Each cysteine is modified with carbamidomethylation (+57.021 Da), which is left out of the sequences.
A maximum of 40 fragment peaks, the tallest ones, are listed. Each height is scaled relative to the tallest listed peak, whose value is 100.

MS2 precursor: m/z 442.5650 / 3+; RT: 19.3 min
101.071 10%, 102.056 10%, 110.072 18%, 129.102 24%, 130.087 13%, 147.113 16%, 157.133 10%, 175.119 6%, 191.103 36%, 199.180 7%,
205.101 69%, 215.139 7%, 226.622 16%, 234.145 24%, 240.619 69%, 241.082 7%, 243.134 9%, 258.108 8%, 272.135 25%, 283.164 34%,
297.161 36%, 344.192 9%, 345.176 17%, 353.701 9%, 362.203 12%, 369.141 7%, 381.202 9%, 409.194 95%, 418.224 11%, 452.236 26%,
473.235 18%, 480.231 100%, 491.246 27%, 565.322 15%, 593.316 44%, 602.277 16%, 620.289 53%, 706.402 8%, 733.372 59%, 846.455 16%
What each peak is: y1 = 147.113, y2 = 234.145, y3 = 362.203, y4 = 491.246, y5 = 620.289, y6 = 733.372, y7 = 846.455, b2 = 272.135, b3 = 409.194, b3^2 = 205.101, b4 = 480.231, b4^2 = 240.619, b5 = 593.316, b5^2 = 297.161, b6 = 706.402, b6^2 = 353.701, b7^2 = 418.224, y1-H2O = 129.102, y1-NH3 = 130.087, y3-H2O = 344.192, y3-NH3 = 345.176, y4-H2O = 473.235, y5-H2O = 602.277, a3 = 381.202, a4 = 452.236, a5 = 565.322, internal LE-CO = 215.139, internal LE = 243.134, internal EQ = 258.108, Imm-Q = 101.071, Imm-E = 102.056, Imm-H = 110.072
Sequence: RDHALLEEQSK [very high]
Modified residues: none
Theoretical neutral mass: 1324.6735 Da
Bonds covered: 9 of 10
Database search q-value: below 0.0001
From protein: Alpha-actinin-4 (ACTN4, O43707)
Protein positions: 633-643

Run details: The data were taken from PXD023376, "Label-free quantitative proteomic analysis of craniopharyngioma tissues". The origin of the sample is Homo sapiens. The sample: material: tumor tissue; clinical group: papillary craniopharyngioma. Enzyme used for proteolysis: trypsin. Mass spectrometer Q Exactive Plus, fragmentation HCD.